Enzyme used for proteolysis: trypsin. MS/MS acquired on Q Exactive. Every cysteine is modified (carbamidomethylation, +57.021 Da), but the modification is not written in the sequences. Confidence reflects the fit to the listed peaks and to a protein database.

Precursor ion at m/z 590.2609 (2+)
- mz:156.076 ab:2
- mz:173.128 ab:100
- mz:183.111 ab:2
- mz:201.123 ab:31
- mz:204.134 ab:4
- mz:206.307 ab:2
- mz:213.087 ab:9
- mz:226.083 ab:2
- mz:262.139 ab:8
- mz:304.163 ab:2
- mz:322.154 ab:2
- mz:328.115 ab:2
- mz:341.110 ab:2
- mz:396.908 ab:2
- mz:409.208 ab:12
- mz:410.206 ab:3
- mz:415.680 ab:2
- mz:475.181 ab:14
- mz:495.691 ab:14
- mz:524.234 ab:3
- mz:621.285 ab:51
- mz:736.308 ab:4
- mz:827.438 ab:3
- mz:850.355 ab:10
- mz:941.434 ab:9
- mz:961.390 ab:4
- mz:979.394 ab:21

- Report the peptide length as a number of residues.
  It has 10 residues.

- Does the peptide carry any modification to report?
  No, there is none to report.

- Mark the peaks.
  262.139 = y(2), 409.208 = y(3), 524.234 = y(4), 621.285 = y(5), 736.308 = y(6), 850.355 = y(7), 979.394 = y(8), 201.123 = b(2), 961.390 = y(8)-H2O, 183.111 = b(2)-H2O, 173.128 = a(2), 213.087 = internal-DP, 328.115 = internal-DPD, 475.181 = internal-DPDF

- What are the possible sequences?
  #1 TVENDPDFDK (99%)